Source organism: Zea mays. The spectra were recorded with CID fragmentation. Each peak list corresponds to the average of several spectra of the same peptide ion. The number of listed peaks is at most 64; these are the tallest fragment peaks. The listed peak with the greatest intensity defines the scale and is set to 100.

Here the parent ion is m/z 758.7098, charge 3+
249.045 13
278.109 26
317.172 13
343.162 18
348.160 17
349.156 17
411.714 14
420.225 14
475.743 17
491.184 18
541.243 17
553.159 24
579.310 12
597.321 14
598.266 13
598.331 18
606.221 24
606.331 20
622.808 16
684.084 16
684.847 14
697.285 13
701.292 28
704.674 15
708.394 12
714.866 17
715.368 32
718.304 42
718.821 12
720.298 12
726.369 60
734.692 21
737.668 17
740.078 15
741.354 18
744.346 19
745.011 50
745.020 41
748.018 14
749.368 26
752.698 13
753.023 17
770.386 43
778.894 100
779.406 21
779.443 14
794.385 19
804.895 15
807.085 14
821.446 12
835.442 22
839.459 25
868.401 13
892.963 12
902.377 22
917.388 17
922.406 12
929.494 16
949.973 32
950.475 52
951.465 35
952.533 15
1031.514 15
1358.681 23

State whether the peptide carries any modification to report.
No, none.

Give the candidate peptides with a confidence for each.
GGNFDNLQALYNQIEEAIHK
Confidence: very high, 99%
Competing matches: none

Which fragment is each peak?
y13 2+ 778.894; y6 726.369; y8-NH3 950.475; y13-NH3 2+ 770.386; b7 718.304; y8-NH3 iso1 951.465; y16 2+ 949.973; b7-NH3 701.292; int YN 278.109; y7 839.459; y14 2+ 835.442; y13 2+ iso1 779.406; b5 491.184; int DNL 343.162; b9 917.388; y12 2+ 714.866; y8-NH3 2+ 475.743; precursor-NH3 3+ 753.023; y10 2+ 622.808; y7-NH3 2+ 411.714; y5 597.321; y7 2+ 420.225; precursor-H2O 3+ 752.698; y5-H2O 579.310; y7-H2O 821.446

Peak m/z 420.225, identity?
At m/z 420.225 the ion is y7 2+, which denotes the last 7 residues (IEEAIHK), charge 2+.

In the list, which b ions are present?
b5, b7 and b9.